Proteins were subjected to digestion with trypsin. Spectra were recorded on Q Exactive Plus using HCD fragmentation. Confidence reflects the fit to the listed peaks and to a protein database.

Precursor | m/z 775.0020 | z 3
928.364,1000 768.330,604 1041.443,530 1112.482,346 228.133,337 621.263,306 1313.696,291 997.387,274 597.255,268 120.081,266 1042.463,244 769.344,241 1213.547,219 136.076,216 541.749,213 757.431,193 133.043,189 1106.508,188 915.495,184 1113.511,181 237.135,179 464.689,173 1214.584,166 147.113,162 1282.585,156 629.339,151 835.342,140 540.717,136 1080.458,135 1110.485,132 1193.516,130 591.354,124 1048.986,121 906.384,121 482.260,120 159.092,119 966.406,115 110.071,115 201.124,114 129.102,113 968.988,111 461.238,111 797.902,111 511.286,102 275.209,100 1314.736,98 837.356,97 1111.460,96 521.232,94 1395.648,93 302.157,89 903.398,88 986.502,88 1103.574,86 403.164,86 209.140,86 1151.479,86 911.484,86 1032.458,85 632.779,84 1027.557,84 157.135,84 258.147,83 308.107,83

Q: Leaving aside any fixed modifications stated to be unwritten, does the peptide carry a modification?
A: Yes. What should be reported: carbamidomethylation on C8, carbamidomethylation on C13 and carbamidomethylation on C15.

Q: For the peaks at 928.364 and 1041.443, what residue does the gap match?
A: Peak-to-peak difference 113.079; matches leucine or isoleucine (L/I), residue mass 113.084.

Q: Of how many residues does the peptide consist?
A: Length: 19 residues.

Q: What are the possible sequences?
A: INMPHEDC(+57.02)ITALC(+57.02)FC(+57.02)NAEK
Certainty: 0.99

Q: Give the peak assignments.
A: H immonium (110.071) | F immonium (120.081) | y1-H2O (129.102) | C(cam) immonium (133.043) | y1 (147.113) | b2 (228.133) | y2-H2O (258.147) | int. C(+57.02)F (308.107) | y4 (461.238) | y7++ (464.689) | y8++ (521.232) | b10-H2O++ (597.255) | y5 (621.263) | b11-H2O++ (632.779) | y6 (768.330) | precursor-NH3+++ (769.344) | b7 (837.356) | y7 (928.364) | b8 (997.387) | y8 (1041.443) | b9 (1110.485) | y9 (1112.482) | b10-H2O (1193.516) | y10 (1213.547) | b12 (1395.648)

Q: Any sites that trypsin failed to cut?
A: No.

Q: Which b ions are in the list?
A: b2, b7, b8, b9 and b12.